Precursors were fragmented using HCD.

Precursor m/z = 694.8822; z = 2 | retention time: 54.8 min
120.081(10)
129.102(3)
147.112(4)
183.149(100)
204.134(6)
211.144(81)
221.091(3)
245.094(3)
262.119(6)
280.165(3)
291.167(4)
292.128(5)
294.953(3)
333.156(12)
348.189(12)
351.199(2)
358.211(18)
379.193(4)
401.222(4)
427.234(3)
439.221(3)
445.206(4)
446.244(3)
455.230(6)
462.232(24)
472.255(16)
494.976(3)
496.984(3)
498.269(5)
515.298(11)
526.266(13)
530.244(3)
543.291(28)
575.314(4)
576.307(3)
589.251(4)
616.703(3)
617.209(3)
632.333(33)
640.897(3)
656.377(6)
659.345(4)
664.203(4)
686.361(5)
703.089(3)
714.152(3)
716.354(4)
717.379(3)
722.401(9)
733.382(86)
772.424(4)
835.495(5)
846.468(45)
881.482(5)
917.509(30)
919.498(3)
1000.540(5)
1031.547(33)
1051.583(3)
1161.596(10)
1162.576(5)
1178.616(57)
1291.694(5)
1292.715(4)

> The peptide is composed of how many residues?
It has 14 residues.

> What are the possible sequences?
1. PLFNAITGLNGSGK | 99%

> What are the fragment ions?
147.112 is y1 +K, 204.134 is y2 +G, 291.167 is y3 +S, 348.189 is y4 +G, 462.232 is y5 +N, 575.314 is y6 +L, 632.333 is y7 +G, 733.382 is y8 +T, 846.468 is y9 +I, 917.509 is y10 +A, 1031.547 is y11 +N, 1178.616 is y12 +F, 1291.694 is y13 +L, 211.144 is b2 +PL, 358.211 is b3 +F, 472.255 is b4 +N, 543.291 is b5 +A, 656.377 is b6 +I, 129.102 is y1-H2O, 445.206 is y5-NH3, 716.354 is y8-NH3, 1161.596 is y12-NH3, 455.230 is b4-NH3, 526.266 is b5-NH3, 183.149 is a2, 515.298 is a5, 686.361 is precursor-NH3++, 262.119 is int(FN), 333.156 is int(FNA), 120.081 is F immonium

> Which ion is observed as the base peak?
The peak at m/z 183.149 is a2: the first 2 residues (PL), charge 1+, minus CO.

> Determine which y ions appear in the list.
y1, y2, y3, y4, y5, y6, y7, y8, y9, y10, y11, y12 and y13.